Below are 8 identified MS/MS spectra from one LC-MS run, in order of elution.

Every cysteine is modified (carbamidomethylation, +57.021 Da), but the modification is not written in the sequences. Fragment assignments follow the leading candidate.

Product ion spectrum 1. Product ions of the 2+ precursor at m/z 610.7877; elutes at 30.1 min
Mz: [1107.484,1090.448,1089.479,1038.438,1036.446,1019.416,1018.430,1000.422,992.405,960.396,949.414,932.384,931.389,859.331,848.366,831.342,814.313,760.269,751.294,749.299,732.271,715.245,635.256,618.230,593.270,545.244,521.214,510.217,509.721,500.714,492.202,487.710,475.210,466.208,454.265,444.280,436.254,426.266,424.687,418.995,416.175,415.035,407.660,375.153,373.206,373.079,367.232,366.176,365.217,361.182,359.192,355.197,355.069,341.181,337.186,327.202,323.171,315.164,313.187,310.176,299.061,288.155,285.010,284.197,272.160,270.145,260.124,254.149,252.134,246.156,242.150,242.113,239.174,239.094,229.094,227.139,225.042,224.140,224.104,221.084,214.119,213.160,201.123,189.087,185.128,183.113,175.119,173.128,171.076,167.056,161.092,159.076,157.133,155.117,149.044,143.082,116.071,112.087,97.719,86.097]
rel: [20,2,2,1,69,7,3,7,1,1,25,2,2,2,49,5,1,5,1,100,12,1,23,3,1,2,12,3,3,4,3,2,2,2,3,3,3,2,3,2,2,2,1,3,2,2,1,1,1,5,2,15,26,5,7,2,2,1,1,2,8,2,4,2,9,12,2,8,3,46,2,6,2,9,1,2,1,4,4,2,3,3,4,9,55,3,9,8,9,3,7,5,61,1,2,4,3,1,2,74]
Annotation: 175.119 [y1], 246.156 [y2], 361.182 [y3], 521.214 [y4], 635.256 [y5], 749.299 [y6], 375.153 [y6²⁺], 848.366 [y7], 424.687 [y7²⁺], 949.414 [y8], 475.210 [y8²⁺], 1036.446 [y9], 1107.484 [y10], 185.128 [b2], 272.160 [b3], 373.206 [b4], 618.230 [y5-NH3], 732.271 [y6-NH3], 831.342 [y7-NH3], 416.175 [y7-NH3²⁺], 932.384 [y8-NH3], 466.208 [y8-H2O²⁺], 1018.430 [y9-H2O], 1019.416 [y9-NH3], 509.721 [y9-H2O²⁺], 510.217 [y9-NH3²⁺], 1089.479 [y10-H2O], 1090.448 [y10-NH3], 545.244 [y10-H2O²⁺], 254.149 [b3-H2O], 355.197 [b4-H2O], 454.265 [b5-H2O], 157.133 [a2], 159.076 [internal AS], 161.092 [internal ST-CO], 171.076 [internal ST-H2O], 173.128 [internal TV-CO], 183.113 [internal TV-H2O], 189.087 [internal ST], 201.123 [internal TV], 214.119 [internal VN], 229.094 [internal NN], 242.113 [internal AST-H2O], 260.124 [internal AST], 270.145 [internal STV-H2O], 288.155 [internal STV], 315.164 [internal TVN], 359.192 [internal ASTV], 86.097 [imm. L/I], 112.087 [imm. R-NH3]
Sequence: LASTVNNCDAR
Estimated confidence: 99%
Chemical formula: C47H81N17O19S
Share of listed intensity explained: 82%

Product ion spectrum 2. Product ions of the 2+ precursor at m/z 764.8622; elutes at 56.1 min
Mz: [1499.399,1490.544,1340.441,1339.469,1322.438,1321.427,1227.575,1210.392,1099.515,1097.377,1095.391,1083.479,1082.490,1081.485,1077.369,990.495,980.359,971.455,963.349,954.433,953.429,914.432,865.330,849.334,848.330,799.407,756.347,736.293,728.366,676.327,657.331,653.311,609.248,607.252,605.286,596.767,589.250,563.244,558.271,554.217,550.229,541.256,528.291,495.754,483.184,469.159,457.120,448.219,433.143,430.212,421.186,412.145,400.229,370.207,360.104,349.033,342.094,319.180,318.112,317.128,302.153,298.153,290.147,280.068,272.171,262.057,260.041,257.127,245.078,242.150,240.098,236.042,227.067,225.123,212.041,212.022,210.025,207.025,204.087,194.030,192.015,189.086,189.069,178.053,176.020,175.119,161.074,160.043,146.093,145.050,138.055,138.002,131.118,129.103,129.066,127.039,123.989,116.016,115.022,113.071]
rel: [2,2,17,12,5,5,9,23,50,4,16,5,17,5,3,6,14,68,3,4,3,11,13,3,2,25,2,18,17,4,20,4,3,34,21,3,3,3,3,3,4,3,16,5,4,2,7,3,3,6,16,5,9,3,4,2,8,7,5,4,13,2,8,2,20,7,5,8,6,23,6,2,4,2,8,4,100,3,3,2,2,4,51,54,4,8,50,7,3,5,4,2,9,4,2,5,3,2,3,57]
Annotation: 175.119 [y1], 272.171 [y2], 400.229 [y3], 528.291 [y4], 657.331 [y5], 728.366 [y6], 799.407 [y7], 914.432 [y8], 971.455 [y9], 1099.515 [y10], 1227.575 [y11], 189.069 [b2], 302.153 [b3], 430.212 [b4], 558.271 [b5], 954.433 [y9-NH3], 1082.490 [y10-NH3], 541.256 [y10-H2O²⁺], 605.286 [y11-H2O²⁺], 161.074 [a2], 756.347 [p-NH3²⁺], 370.207 [internal LQQ]
Sequence: GMLQQGDAAEQQPR
Estimated confidence: 99%
Chemical formula: C61H101N21O23S
Share of listed intensity explained: 39%
Protein match: Septin-interacting protein 1 (sip1, Q9Y103)
Residues: 476-489
Probably mixed in: GMEDDDEEGEMRD (2+), giving 290.147 [y2], 318.112 [b3], 421.186 [y3], 550.229 [y4], 607.252 [y5], 736.293 [y6], 865.330 [y7], 980.359 [y8], 1095.391 [y9]

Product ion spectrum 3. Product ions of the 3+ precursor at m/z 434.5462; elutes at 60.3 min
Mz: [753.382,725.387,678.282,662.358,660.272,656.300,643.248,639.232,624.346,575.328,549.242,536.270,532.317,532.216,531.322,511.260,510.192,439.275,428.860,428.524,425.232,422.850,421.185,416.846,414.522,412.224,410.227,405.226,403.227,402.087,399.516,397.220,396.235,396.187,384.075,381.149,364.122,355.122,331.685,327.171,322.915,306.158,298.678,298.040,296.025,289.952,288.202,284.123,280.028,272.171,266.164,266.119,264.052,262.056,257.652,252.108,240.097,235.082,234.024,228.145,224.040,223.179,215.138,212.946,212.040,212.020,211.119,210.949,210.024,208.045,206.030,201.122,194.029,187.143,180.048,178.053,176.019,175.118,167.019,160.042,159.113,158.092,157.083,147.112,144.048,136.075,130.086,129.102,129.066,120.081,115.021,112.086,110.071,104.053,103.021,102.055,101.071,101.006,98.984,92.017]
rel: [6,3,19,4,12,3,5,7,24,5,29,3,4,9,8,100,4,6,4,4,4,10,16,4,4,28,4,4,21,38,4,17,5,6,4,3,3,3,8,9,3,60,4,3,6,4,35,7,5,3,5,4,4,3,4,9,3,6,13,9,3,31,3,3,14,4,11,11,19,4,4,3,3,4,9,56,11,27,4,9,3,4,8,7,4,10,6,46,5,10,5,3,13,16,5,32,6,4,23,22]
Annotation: 175.118 [y1], 306.158 [y2], 421.185 [y3], 549.242 [y4], 678.282 [y5], 396.187 [y6²⁺], 228.145 [b2], 396.235 [b4], 511.260 [b5], 624.346 [b6], 753.382 [b7], 158.092 [y1-NH3], 532.216 [y4-NH3], 266.119 [y4-H2O²⁺], 660.272 [y5-H2O], 211.119 [b2-NH3], 725.387 [a7], 284.123 [internal PAD], 101.071 [imm. Q], 102.055 [imm. E], 104.053 [imm. M], 112.086 [imm. R-NH3]
Sequence: ARPADIEQDMR
Estimated confidence: 99%
Chemical formula: C52H88N18O19S
Share of listed intensity explained: 37%
Protein match: Protein hu-li tai shao (hts, Q02645)
Residues: 25-35

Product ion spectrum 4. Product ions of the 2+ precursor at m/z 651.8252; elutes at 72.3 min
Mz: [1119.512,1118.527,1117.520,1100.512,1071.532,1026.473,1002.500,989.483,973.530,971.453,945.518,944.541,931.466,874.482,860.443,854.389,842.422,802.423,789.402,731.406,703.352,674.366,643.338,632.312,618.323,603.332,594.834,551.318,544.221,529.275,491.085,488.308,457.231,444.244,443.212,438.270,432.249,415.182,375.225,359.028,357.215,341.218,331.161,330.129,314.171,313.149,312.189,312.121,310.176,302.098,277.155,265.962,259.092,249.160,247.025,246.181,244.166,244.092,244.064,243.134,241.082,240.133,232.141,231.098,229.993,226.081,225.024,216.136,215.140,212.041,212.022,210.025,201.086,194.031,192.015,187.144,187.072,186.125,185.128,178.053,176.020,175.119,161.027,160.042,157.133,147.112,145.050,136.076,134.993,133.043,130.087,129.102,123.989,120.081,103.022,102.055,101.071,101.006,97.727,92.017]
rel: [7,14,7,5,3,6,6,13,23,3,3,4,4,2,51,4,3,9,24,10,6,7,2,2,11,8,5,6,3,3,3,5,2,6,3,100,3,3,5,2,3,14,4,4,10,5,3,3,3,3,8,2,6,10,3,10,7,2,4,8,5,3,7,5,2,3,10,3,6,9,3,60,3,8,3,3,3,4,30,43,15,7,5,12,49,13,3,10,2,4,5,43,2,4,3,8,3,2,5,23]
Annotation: 175.119 [y1], 232.141 [y2], 632.312 [y5], 703.352 [y6], 802.423 [y7], 931.466 [y8], 1002.500 [y9], 1117.520 [y10], 186.125 [b2], 457.231 [y8-H2O²⁺], 1100.512 [y10-NH3], 102.055 [imm. E]
Sequence: GKDAEVAWVDGR
Estimated confidence: 90%
Chemical formula: C56H87N17O19
Share of listed intensity explained: 7%
Protein match: Probable cleavage and polyadenylation specificity factor subunit 2 (Cpsf100, Q9V3D6)
Residues: 632-643

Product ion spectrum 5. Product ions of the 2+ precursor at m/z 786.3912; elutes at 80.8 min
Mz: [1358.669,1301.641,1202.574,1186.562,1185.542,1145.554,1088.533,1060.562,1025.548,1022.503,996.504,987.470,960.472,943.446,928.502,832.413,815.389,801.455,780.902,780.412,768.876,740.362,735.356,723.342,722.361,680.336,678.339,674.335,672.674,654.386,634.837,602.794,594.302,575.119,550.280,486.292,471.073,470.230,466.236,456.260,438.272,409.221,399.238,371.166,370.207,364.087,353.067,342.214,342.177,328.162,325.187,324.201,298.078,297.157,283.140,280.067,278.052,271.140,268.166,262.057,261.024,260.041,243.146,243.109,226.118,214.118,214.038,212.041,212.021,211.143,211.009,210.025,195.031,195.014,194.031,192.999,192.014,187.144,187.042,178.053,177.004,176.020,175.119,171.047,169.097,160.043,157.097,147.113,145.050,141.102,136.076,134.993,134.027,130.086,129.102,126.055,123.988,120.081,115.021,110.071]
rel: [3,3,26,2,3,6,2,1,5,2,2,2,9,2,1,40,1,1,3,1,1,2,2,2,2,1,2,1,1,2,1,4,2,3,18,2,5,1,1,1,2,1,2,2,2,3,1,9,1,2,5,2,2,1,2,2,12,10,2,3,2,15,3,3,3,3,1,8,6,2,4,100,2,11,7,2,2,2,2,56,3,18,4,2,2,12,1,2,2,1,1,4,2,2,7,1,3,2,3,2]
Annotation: 175.119 [y1], 550.280 [y4], 678.339 [y5], 735.356 [y6], 832.413 [y7], 960.472 [y8], 1088.533 [y9], 1145.554 [y10], 1202.574 [y11], 1301.641 [y12], 1358.669 [y13], 214.118 [b3], 271.140 [b4], 370.207 [b5], 740.362 [b9], 1022.503 [b12], 815.389 [y7-NH3], 943.446 [y8-NH3], 1185.542 [y11-NH3], 409.221 [b6-H2O], 466.236 [b7-H2O], 594.302 [b8-H2O], 722.361 [b9-H2O], 723.342 [b9-NH3], 243.146 [a4], 342.214 [a5], 243.109 [internal GGQ], 283.140 [internal QPG], 342.177 [internal VGGQ], 371.166 [internal GGQQ], 120.081 [imm. F]
Sequence: GGVGVGGQQPGQPFMR
Estimated confidence: 99%
Chemical formula: C67H106N22O20S
Share of listed intensity explained: 31%
Protein match: Mediator of RNA polymerase II transcription subunit 15 (MED15, Q9Y149)
Residues: 370-385

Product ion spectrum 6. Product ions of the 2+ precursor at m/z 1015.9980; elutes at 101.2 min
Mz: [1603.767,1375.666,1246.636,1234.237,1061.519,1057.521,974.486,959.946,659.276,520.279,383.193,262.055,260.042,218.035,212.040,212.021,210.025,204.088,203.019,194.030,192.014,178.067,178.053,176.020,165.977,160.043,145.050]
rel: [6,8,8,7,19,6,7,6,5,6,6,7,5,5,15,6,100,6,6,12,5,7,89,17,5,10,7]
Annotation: 520.279 [y4], 974.486 [y8], 1061.519 [y9], 1246.636 [y11], 1375.666 [y12], 1603.767 [y14], 1057.521 [b10]
Sequence: INEADLEGKSPEEVEMLK
Estimated confidence: 90%
Chemical formula: C86H143N21O33S
Share of listed intensity explained: 15%
Protein match: U4/U6.U5 small nuclear ribonucleoprotein 27 kDa protein (ytr, Q8I7W6)
Residues: 128-145

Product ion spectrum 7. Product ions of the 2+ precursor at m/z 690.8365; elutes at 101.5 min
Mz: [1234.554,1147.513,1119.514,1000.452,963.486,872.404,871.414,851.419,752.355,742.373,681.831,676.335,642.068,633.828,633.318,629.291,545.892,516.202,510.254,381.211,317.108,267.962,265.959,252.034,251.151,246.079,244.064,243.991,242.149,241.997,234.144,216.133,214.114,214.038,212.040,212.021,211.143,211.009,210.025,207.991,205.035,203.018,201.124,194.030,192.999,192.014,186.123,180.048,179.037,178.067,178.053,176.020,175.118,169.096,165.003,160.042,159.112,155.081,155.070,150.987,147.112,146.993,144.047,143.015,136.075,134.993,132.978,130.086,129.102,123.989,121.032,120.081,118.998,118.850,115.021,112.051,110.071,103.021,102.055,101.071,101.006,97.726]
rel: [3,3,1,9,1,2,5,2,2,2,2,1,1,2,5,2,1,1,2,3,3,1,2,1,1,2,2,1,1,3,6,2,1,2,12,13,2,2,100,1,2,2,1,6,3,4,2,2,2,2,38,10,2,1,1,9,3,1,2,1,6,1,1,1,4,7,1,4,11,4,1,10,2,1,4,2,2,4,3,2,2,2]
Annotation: 147.112 [y1], 234.144 [y2], 381.211 [y3], 510.254 [y4], 633.318 [y10²⁺], 516.202 [b4], 629.291 [b5], 742.373 [b6], 871.414 [b7], 1000.452 [b8], 1147.513 [b9], 1234.554 [b10], 129.102 [y1-H2O], 130.086 [y1-NH3], 216.133 [y2-H2O], 681.831 [p-H2O²⁺], 102.055 [imm. E], 120.081 [imm. F]
Sequence: DRDELIEEFSK
Estimated confidence: 99%
Chemical formula: C59H93N15O23
Share of listed intensity explained: 21%
Protein match: Syncrip, isoform J (Syp, A0A0B4KHT5)
Residues: 299-309

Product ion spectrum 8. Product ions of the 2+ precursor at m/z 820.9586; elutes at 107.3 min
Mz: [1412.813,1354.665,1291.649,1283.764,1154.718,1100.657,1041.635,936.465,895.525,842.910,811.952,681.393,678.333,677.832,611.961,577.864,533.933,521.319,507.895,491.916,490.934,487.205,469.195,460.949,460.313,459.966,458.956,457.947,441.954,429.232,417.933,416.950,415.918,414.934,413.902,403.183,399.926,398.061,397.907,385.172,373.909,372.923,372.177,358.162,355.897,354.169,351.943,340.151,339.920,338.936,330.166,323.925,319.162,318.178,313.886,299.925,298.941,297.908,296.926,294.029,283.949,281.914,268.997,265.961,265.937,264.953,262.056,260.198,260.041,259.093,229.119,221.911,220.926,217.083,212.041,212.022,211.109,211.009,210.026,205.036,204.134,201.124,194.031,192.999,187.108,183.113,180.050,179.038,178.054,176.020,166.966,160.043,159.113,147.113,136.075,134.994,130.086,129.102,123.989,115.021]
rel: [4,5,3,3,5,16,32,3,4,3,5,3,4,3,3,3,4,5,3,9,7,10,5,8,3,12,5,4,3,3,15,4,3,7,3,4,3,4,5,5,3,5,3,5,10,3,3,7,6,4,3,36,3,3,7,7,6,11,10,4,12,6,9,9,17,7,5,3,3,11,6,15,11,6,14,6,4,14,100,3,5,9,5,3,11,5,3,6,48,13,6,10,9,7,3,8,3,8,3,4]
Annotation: 147.113 [y1], 260.198 [y2], 460.313 [y4], 1041.635 [y9], 521.319 [y9²⁺], 1154.718 [y10], 577.864 [y10²⁺], 1283.764 [y11], 1412.813 [y12], 229.119 [b2], 358.162 [b3], 487.205 [b4], 129.102 [y1-H2O], 130.086 [y1-NH3], 211.109 [b2-H2O], 340.151 [b3-H2O], 469.195 [b4-H2O], 201.124 [a2], 330.166 [a3], 811.952 [p-H2O²⁺]
Sequence: EVEELPNLKEVTLK
Estimated confidence: 99%
Chemical formula: C73H125N17O25
Share of listed intensity explained: 16%

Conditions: The specimen is from Drosophila melanogaster. Experimental condition: material: whole adult flies; extract: anti-GFP immunoprecipitate. Protease: trypsin. The peptides were measured on Q Exactive.